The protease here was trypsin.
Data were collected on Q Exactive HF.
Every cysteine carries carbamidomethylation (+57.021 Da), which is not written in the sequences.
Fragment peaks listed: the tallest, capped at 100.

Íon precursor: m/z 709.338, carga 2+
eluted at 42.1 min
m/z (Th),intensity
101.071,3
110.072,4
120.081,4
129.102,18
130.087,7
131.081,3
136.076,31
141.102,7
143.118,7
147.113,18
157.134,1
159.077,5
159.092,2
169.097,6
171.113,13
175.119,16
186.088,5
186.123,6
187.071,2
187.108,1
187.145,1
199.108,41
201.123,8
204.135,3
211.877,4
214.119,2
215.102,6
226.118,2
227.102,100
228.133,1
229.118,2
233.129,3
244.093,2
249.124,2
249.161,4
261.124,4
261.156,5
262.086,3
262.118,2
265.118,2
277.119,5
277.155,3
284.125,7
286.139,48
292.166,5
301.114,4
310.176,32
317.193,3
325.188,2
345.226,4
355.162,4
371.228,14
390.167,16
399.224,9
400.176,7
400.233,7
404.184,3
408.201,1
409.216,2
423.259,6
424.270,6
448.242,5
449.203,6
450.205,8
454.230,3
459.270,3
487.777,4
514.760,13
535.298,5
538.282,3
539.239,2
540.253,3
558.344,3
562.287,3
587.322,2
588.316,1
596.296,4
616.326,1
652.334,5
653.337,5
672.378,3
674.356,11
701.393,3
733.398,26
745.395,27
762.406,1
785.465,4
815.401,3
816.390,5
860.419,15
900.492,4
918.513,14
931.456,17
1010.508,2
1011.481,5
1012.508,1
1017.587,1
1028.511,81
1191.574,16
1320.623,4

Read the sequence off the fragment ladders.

Precursor m/z = 709.338, charge = 2+, neutral mass = 1416.661 Da.

y ions read from the C-terminal end; the starting point is water plus a proton (19.018):
y1 175.119: +156.101 = R
y3 345.226: +170.107 = tentatively A + V, or G + L/I, order unknown
y4 459.270: +114.044 = N
y5 587.322: +128.052 = Q
y6 674.356: +87.034 = S
y7 745.395: +71.039 = A
y8 860.419: +115.024 = D
y9 931.456: +71.037 = A
y10 1028.511: +97.055 = P
y11 1191.574: +163.063 = Y
y12 1320.623: +129.049 = E
From: last y ion; to: whole peptide (MH+); difference: 97.05 = P

From a start of one proton (1.007), the b ions read from the N-terminal end:
b2 227.102: +226.095 = tentatively E + P, order unknown
b3 390.167: +163.065 = Y

Combined: PEYPADASQN<170.107>R. These steps give only the mass of each gap.

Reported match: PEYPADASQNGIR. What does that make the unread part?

170.107 Da is GI, whose residues add up to 170.106.
Total: 1416.663 Da calculated, 1416.661 Da from the precursor.

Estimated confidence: 99%
Marked peaks: b2 at 227.102 | y10 at 1028.511 | a2 at 199.108 | immonium Y at 136.076 | y7 at 745.395 | y9 at 931.456 | y1 at 175.119 | y11 at 1191.574 | b3 at 390.167 | y8 at 860.419 | internal GI at 171.113 | y10^2 at 514.760 | y6 at 674.356 | internal GI-28 at 143.118 | internal PAD at 284.125 | internal PA-28 at 141.102 | internal PA at 169.097 | y10-17 at 1011.481 | internal AS at 159.077 | internal PADA at 355.162 | y11^2 at 596.296 | y3 at 345.226 | y12 at 1320.623 | internal YP at 261.124 | b5-18 at 540.253 | internal YP-28 at 233.129 | y4 at 459.270 | internal AS-28 at 131.081 | immonium Q at 101.071 | y10-18 at 1010.508 | y5 at 587.322 | internal AD at 187.071